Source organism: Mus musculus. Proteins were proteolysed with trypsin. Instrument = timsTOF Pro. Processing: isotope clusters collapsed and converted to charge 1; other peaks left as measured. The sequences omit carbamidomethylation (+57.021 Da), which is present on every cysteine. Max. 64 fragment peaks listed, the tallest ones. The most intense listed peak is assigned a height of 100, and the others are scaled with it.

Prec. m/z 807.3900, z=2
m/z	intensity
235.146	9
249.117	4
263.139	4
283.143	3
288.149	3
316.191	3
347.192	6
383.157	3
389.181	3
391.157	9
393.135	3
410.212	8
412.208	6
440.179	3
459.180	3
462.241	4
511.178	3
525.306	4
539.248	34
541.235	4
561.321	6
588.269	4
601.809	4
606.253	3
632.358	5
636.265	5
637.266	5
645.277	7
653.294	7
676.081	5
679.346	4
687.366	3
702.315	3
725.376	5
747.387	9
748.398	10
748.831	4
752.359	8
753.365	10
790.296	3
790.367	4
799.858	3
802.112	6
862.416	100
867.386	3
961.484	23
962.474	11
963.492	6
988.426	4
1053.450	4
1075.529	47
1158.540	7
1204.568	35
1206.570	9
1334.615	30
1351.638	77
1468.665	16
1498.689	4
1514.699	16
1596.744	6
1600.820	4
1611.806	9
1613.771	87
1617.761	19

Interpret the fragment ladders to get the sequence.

Neutral precursor mass: 1612.765 Da, from m/z 807.3900 at charge 2+.

Here is the y series, read from the C-terminus and starting from water plus a proton (19.018):
y ion 347.192: +328.174 = an unresolved gap
y ion 561.321: +214.129 = tentatively L/I + T, order unknown
y ion 632.358: +71.037 = A
y ion 747.387: +115.029 = D
y ion 862.416: +115.029 = D
y ion 961.484: +99.068 = V
y ion 1075.529: +114.045 = N
y ion 1204.568: +129.039 = E
y ion 1351.638: +147.070 = F
y ion 1514.699: +163.061 = Y
From the final y ion to the full peptide (MH+): 99.07 = V

b-ion ladder, read starting at the N-terminus, from a single proton (1.007):
b2 263.139: +262.132 = tentatively V + Y, order unknown
b3 410.212: +147.073 = F
b4 539.248: +129.036 = E
b5 653.294: +114.046 = N
b6 752.359: +99.065 = V
b7 867.386: +115.027 = D
b ion 1053.450: +186.064 = tentatively W, or A + D, or E + G, order unknown

Putting the steps together: VYFENVDDA[214.129][328.174]. This is not a full sequence.

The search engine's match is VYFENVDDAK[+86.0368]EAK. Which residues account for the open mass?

214.129: K[+86.0368], 214.132 by calculation
328.174: EAK, 328.175 by calculation
Its calculated mass is 1612.762 Da, and the precursor gives 1612.765.

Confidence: 0.90
Annotation:
- 235.146: a2
- 263.139: b2
- 347.192: y3
- 391.157: int FEN
- 410.212: b3
- 440.179: int YFE
- 539.248: b4
- 561.321: y4
- 632.358: y5
- 636.265: b5-NH3
- 653.294: b5
- 747.387: y6
- 752.359: b6
- 862.416: y7
- 867.386: b7
- 961.484: y8
- 1053.450: b9
- 1075.529: y9
- 1204.568: y10
- 1334.615: y11-NH3
- 1351.638: y11
- 1514.699: y12
- 1613.771: parent